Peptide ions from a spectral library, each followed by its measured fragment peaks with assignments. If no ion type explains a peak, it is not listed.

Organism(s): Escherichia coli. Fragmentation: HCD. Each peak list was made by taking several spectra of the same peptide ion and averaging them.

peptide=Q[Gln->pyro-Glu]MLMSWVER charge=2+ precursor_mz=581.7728
84.045 11 a1
86.097 100 immonium L/I
102.056 7 immonium E
104.054 22 immonium M
159.092 5 immonium W
175.120 25 y1
191.086 3 internal MS-28
201.124 2 internal VE-28
215.086 3 a2
219.081 11 internal MS
229.119 3 internal VE
243.081 4 b2
274.120 5 internal SW
287.136 3 y2-17
304.163 14 y2
328.170 10 a3
332.165 3 internal LMS
356.165 42 b3
386.205 3 y3-17
403.231 22 y3
487.206 3 b4
556.228 2 b5-18
574.239 3 b5
589.311 30 y4
658.333 4 y5-18
659.326 3 y5-18 M+1
676.343 86 y5
789.373 4 y6-18
807.384 29 y6
920.469 5 y7
Confidence: confident, 99%